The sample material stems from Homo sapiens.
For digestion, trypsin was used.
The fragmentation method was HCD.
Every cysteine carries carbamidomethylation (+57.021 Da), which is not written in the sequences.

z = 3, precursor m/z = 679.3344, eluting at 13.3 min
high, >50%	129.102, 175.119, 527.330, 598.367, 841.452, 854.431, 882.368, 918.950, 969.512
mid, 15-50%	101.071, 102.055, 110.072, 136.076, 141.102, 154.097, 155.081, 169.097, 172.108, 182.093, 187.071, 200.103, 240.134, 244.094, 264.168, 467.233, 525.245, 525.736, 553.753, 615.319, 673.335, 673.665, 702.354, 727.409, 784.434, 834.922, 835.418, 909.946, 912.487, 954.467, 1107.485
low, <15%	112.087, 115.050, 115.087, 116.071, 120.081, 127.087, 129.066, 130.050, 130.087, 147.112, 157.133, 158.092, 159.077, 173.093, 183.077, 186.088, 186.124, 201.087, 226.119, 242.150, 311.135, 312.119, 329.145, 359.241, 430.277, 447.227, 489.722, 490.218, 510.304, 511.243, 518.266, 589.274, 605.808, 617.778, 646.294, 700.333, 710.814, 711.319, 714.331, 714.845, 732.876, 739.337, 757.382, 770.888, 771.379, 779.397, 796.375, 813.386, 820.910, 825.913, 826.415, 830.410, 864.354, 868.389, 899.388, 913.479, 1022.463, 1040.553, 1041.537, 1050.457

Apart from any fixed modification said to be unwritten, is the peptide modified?
Modifications to report: none.

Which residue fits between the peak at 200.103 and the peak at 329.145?
Delta = 129.042; match: glutamate (E) (residue mass 129.043).

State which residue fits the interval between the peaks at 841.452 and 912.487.
Here the gap is 71.035, a match for alanine (A) with its residue mass of 71.037.

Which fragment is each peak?
y1+ (175.119) | y3+ (359.241) | y4+ (430.277) | y5+ (527.330) | y5++ (264.168) | y6+ (598.367) | y7+ (727.409) | y8+ (784.434) | y9+ (841.452) | y10+ (912.487) | y11+ (969.512) | y12+ (1040.553) | y19++ (825.913) | y20++ (854.431) | y21++ (918.950) | y22++ (954.467) | b2+ (200.103) | b3+ (329.145) | b10+ (899.388) | y1-NH3+ (158.092) | y5-NH3+ (510.304) | y21-H2O++ (909.946) | b2-H2O+ (182.093) | b2-NH3+ (183.077) | b3-H2O+ (311.135) | b3-NH3+ (312.119) | b10-NH3+ (882.368) | b11-H2O++ (489.722) | b11-NH3++ (490.218) | b12-NH3+ (1050.457) | b12-H2O++ (525.245) | b12-NH3++ (525.736) | b13-NH3+ (1107.485) | b13-H2O++ (553.753) | b14-H2O++ (589.274) | b15-H2O++ (617.778) | b16-H2O++ (646.294) | b17-H2O++ (710.814) | a1+ (101.071) | a2+ (172.108) | parent-H2O+++ (673.335) | parent-NH3+++ (673.665) | GG internal (115.050) | GP-CO internal (127.087) | AG internal (129.066) | PA-CO internal (141.102) | GP internal (155.081) | EG-CO internal (159.077) | PA internal (169.097) | AE-CO internal (173.093) | GAG internal (186.088) | EG internal (187.071) | AE internal (201.087) | GPA internal (226.119) | APA internal (240.134) | EGG internal (244.094) | imm. E (102.055) | imm. R-NH3 (112.087) | b17-H2O++ isotope (711.319) | y19++ isotope (826.415)

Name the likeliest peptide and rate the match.
QAEGGERGGGPAGAGGEAPAALR, probability 0.99

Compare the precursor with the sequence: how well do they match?
Calculated m/z 679.3350 implies an error of -0.9 ppm.

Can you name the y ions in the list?
y1, y3, y4, y5, y6, y7, y8, y9, y10, y11, y12, y19, y20, y21 and y22.